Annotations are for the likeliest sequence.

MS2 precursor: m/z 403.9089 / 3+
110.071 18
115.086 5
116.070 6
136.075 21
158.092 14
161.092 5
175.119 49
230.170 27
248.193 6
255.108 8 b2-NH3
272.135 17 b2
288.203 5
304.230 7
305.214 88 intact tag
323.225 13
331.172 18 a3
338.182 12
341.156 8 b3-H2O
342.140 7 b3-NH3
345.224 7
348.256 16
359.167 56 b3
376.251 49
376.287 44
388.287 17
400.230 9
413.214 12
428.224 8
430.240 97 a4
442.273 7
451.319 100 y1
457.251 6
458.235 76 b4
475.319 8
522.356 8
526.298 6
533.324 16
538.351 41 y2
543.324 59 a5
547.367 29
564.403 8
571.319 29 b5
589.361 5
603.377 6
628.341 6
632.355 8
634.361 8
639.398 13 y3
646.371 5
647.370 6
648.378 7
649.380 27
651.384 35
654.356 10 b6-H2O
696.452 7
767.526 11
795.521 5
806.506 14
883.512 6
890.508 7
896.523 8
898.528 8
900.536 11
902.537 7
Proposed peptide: RDSVLTSK(tmtpro), very high
Mods: a TMTpro tag on K8; Monoisotopic mass: 1208.7049 Da; Error: -0.1 ppm; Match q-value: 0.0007; Taxon: Mus musculus; Order not shown by the fragments: R1-D2

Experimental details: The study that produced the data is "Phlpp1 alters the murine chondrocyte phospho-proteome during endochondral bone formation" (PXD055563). Taxon: Mus musculus. Recorded for this sample: material: chondrocytes; extract: total protein (unenriched); fraction: 09. The digest was prepared with trypsin. Instrument = Orbitrap Fusion Lumos.